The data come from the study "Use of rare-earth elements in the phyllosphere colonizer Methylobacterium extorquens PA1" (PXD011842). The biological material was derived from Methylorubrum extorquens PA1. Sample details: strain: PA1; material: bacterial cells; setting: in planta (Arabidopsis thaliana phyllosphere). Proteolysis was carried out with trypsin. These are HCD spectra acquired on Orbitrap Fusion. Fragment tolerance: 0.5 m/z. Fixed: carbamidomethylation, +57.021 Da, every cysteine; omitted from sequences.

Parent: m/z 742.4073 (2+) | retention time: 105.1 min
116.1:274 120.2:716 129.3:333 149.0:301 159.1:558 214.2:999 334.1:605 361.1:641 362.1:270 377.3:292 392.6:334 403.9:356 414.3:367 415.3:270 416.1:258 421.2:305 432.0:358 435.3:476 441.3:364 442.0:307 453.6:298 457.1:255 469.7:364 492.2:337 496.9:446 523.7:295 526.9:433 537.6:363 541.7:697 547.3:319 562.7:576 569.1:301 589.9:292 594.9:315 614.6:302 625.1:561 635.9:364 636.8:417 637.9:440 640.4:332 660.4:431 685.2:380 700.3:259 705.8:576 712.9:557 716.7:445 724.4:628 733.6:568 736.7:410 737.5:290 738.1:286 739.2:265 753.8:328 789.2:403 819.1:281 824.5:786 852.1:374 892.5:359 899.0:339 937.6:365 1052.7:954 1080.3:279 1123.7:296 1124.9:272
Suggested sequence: [+43.0058]-GLFADLAIVHAWK [strong]
Backbone bonds with an ion: 7 of 12 | Order not fixed by the main ion series: G1-L2, V9-K13
Ion assignments:
640.4 y5
377.3 y6^2
824.5 y7
937.6 y8
1052.7 y9
526.9 y9^2
1123.7 y10
635.9 y11^2
214.2 b2
361.1 b3
547.3 b5
660.4 b6
733.6 parent-H2O^2
120.2 Imm-F
159.1 Imm-W